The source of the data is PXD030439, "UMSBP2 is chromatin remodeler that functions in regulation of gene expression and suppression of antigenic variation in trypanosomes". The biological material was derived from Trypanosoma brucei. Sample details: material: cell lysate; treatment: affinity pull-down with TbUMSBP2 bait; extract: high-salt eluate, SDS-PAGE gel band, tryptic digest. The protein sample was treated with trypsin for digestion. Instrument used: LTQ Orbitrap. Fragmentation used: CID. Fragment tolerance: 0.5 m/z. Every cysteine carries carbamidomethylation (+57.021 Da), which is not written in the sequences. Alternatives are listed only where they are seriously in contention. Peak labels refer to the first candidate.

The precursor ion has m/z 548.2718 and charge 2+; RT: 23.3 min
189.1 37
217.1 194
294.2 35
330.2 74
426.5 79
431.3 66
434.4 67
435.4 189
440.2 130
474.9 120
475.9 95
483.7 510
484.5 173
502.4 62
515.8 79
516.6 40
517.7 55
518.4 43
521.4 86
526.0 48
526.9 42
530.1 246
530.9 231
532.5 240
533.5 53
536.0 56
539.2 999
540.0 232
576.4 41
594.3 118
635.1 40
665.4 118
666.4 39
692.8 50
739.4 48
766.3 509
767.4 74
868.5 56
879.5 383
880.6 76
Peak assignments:
| m/z | ion |
|---|---|
| 539.2 | parent-H2O++ |
| 766.3 | y7 |
| 879.5 | y8 |
| 217.1 | b2 |
| 440.2 | y8++ |
| 594.3 | y5 |
| 665.4 | y6 |
| 880.6 | y8 M+1 |
| 330.2 | b3 |
| 767.4 | y7 M+1 |
| 431.3 | b4 |
| 502.4 | b5 |
| 576.4 | y5-H2O |
| 666.4 | y6 M+1 |
| 189.1 | a2 |
| 294.2 | y2 |
Shortlist:
1) SEITADNAFK: 0.99
Formula: C47H74N12O18
Calculated monoisotopic mass: 1094.5244 Da
Share of listed intensity explained: 51%
Bond coverage: 5 of 9
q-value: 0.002
From protein: Malic enzyme (Tb11.02.3120, Q385M4)
Species: Trypanosoma brucei
Neutral mass: 1094.529 Da